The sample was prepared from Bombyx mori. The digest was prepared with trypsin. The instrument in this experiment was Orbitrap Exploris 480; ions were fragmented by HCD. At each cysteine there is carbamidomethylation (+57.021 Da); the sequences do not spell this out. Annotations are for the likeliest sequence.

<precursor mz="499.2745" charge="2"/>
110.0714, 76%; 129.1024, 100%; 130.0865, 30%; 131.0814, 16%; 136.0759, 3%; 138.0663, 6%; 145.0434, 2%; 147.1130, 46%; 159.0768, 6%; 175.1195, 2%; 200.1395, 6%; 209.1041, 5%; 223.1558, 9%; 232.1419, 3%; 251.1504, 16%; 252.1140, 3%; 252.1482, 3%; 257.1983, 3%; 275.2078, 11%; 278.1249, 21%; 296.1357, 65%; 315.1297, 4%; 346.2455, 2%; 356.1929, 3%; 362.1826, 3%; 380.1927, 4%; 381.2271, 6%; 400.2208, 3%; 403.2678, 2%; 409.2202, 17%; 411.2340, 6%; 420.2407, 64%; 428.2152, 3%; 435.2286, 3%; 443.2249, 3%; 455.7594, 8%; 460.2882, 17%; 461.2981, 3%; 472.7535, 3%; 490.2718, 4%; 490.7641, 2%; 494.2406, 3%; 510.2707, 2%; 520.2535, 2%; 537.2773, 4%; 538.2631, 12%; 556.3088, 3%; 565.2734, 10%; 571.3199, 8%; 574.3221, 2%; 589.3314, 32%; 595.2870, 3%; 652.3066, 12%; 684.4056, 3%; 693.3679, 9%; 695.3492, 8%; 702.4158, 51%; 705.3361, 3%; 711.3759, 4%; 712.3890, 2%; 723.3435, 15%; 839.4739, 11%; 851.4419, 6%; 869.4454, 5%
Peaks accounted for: 110.0714 is H immonium | 129.1024 is y1-H2O | 130.0865 is y1-NH3 | 131.0814 is a2 | 147.1130 is y1 | 159.0768 is b2 | 200.1395 is int. AK | 209.1041 is int. AH | 223.1558 is int. HL-CO | 251.1504 is int. HL | 257.1983 is y2-H2O | 275.2078 is y2 | 278.1249 is b3-H2O | 296.1357 is b3 | 315.1297 is int. EGGA | 346.2455 is y3 | 362.1826 is int. HLE-H2O | 380.1927 is int. HLE | 381.2271 is a4 | 403.2678 is y4 | 409.2202 is b4 | 411.2340 is y8-H2O^2+ | 420.2407 is y8^2+ | 455.7594 is y9^2+ | 460.2882 is y5 | 490.2718 is precursor-H2O^2+ | 490.7641 is precursor-NH3^2+ | 510.2707 is a5 | 520.2535 is b5-H2O | 538.2631 is b5 | 571.3199 is y6-H2O | 589.3314 is y6 | 595.2870 is b6 | 652.3066 is b7 | 684.4056 is y7-H2O | 695.3492 is a8 | 702.4158 is y7 | 705.3361 is b8-H2O | 723.3435 is b8 | 839.4739 is y8 | 851.4419 is b9
Proposed peptide: SAHLEGGAKK
How sure: confident
Alternative assignments: -
Modifications: none
Formula: C42H72N14O14
Precursor mass error: -0.8 ppm
Bond coverage: 9 of 9
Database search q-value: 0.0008
Observed mass: 996.534 Da
Cleavage: one end was not made by the enzyme
Stretches of unproven order: none